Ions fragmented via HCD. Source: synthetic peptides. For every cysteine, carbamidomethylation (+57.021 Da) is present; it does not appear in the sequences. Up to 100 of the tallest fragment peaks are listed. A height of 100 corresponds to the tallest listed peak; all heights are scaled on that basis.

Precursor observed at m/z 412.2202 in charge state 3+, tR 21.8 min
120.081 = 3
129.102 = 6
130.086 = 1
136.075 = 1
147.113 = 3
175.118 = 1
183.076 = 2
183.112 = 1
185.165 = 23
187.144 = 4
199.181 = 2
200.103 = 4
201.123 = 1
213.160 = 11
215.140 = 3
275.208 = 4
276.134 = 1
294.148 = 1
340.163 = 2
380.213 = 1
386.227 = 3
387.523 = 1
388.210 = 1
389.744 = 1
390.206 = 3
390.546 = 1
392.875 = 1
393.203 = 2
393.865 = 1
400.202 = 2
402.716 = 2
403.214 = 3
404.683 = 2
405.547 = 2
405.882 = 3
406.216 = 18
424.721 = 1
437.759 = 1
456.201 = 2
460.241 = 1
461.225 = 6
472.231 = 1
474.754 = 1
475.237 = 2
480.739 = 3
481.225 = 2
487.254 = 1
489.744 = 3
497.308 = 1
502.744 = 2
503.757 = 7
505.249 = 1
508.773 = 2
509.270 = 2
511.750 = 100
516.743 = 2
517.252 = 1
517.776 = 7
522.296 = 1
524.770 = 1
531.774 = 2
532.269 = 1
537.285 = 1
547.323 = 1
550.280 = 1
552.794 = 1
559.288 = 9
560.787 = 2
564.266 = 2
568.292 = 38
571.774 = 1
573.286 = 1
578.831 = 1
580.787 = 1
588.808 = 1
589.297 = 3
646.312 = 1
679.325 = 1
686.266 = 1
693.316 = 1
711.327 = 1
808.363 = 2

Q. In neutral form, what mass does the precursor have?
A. Mass (neutral) 1233.639 Da, computed as (m/z − 1.00728) × 3.

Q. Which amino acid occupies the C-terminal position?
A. K, that is, lysine.

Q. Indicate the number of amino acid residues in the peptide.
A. Residue count: 10.

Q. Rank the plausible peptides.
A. VLTLEERCSK, almost certain, 99%

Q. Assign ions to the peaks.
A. {"511.750": "y8^2+", "568.292": "y9^2+", "185.165": "a2", "406.216": "p-H2O^3+", "213.160": "b2", "559.288": "y9-H2O^2+", "461.225": "y7^2+", "129.102": "y1-H2O", "187.144": "internal-LT-CO", "147.113": "y1", "215.140": "internal-LT", "808.363": "y6", "404.683": "y6^2+", "502.744": "y8-H2O^2+", "340.163": "y5^2+", "130.086": "y1-NH3", "532.269": "y4-H2O", "679.325": "y5", "550.280": "y4"}

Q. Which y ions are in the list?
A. y1, y4, y5, y6, y7, y8 and y9.

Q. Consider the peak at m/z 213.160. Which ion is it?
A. The ion b2 gives the peak at m/z 213.160; it corresponds to the first 2 residues (VL), charge 1+.

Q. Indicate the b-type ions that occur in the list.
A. b2.

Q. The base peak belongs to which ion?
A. That peak, m/z 511.750, is y8^2+: the last 8 residues (TLEERCSK), charge 2+.